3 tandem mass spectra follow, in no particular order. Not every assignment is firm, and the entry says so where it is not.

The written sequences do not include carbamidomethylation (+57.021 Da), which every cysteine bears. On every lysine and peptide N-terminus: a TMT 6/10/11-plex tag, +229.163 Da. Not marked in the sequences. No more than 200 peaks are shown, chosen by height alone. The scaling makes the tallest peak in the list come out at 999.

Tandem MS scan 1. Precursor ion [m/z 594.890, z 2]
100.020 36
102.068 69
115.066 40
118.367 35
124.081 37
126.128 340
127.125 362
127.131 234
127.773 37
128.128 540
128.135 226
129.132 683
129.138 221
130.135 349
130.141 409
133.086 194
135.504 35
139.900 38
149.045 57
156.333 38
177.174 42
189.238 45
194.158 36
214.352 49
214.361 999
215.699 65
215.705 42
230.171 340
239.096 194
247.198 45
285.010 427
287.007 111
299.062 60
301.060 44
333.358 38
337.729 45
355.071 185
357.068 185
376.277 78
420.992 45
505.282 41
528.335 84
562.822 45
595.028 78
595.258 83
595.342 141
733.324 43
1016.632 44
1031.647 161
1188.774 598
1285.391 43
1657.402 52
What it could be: unassigned
Observed mass: 1187.765 Da

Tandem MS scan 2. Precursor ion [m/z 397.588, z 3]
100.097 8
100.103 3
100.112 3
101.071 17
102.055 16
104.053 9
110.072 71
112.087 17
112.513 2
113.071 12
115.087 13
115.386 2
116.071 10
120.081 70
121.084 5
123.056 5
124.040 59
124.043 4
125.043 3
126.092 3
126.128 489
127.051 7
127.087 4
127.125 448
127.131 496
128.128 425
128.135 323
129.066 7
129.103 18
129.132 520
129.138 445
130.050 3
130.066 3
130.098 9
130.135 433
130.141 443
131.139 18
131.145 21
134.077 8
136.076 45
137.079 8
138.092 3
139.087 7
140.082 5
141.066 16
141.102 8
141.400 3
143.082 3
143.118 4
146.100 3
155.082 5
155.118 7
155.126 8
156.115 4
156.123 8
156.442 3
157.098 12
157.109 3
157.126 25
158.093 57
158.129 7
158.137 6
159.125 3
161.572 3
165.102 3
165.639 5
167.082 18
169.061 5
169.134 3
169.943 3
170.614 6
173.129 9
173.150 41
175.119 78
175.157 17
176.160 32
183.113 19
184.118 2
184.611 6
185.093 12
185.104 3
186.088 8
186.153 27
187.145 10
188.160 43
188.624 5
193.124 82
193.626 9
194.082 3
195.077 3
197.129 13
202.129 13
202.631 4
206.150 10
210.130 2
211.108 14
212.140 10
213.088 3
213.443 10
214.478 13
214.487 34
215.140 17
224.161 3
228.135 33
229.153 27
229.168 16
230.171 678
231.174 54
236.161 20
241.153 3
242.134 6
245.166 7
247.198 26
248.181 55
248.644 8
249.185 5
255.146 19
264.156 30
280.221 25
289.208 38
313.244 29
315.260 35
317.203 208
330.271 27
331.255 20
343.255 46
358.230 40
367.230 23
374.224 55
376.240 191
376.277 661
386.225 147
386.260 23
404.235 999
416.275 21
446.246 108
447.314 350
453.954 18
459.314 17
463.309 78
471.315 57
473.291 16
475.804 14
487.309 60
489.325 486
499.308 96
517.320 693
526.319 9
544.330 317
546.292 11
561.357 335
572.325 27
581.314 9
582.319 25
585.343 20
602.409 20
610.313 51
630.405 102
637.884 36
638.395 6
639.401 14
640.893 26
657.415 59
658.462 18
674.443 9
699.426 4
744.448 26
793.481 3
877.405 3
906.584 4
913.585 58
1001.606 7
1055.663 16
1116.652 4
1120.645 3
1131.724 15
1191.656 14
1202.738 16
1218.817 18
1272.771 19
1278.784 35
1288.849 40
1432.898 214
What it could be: {"SSILNAK": "low", "SSLLNAK": "low"}
Observed mass: 1189.742 Da
Peak assignments, taking the likeliest candidate: 404.235 is b2; 517.320 is b3; 230.171 is cleaved tag; 376.277 is y1; 129.132 is tag reporter; 127.131 is tag reporter; 126.128 is tag reporter; 489.325 is a3; 127.125 is tag reporter; 129.138 is tag reporter; 130.141 is tag reporter; 130.135 is tag reporter; 128.128 is tag reporter; 447.314 is y2; 561.357 is y3; 128.135 is tag reporter; 544.330 is y3-NH3; 317.203 is b1; 376.240 is a2; 386.225 is b2-H2O; 630.405 is b4; 499.308 is b3-H2O; 657.415 is y4-NH3; 158.093 is internal NA-CO; 231.174 is cleaved tag isotope; 289.208 is a1; 228.135 is internal LN; 744.448 is b5; 131.145 is tag reporter; 602.409 is a4; 131.139 is tag reporter; 674.443 is y4; 186.088 is internal NA; 224.161 is y2²⁺

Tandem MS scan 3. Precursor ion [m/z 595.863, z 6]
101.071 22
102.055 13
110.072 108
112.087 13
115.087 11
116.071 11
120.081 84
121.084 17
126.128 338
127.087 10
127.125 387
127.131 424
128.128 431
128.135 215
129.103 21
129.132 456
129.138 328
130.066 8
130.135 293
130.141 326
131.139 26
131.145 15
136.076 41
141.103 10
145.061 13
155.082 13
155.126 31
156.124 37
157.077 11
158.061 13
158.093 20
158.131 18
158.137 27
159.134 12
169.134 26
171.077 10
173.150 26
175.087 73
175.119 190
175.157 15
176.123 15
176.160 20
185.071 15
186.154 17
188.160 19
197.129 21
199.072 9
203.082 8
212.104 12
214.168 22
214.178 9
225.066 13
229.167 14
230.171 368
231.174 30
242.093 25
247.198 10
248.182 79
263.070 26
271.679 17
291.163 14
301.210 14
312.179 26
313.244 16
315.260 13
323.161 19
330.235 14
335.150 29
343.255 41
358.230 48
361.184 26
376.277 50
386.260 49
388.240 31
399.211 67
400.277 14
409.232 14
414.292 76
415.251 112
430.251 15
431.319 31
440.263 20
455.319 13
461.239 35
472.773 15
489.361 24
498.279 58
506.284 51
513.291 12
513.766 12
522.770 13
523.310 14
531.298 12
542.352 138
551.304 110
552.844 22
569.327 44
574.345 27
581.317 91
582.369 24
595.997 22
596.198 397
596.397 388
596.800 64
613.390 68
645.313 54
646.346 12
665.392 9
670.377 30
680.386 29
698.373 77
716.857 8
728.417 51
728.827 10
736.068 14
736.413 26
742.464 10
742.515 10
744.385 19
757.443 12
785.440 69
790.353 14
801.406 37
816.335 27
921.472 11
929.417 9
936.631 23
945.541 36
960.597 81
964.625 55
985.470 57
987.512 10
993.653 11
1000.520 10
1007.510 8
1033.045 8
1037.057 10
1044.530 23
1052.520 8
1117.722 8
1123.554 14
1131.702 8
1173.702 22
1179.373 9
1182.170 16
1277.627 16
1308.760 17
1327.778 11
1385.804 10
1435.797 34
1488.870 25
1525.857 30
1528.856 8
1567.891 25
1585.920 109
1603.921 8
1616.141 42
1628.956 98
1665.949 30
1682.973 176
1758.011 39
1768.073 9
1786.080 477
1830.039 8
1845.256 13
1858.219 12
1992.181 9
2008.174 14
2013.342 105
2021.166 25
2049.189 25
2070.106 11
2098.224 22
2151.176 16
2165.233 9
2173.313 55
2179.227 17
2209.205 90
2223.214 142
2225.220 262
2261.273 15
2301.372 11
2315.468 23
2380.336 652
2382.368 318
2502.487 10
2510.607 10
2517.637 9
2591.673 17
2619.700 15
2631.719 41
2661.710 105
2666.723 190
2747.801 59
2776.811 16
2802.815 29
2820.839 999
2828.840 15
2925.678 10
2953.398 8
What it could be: not identified
Observed mass: 3569.134 Da

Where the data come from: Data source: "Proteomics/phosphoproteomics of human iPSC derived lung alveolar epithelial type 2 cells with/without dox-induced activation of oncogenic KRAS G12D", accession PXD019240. Sample origin: Homo sapiens. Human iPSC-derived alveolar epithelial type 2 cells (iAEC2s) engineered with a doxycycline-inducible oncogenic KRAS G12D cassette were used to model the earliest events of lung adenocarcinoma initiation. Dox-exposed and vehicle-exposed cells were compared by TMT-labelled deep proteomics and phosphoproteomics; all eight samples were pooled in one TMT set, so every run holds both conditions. Tryptic digestion, TMT 10-plex labelling of eight samples, pooling, basic reversed-phase HPLC into 12 fractions; each fraction analysed directly for proteome and after phosphopeptide enrichment; HCD on Q Exactive HF-X; MaxQuant/Andromeda peak lists. Enzyme used for proteolysis: trypsin. The spectra were recorded on Q Exactive HF-X. Fragment m/z values are singly charged equivalents where a charge could be assigned, and as recorded otherwise.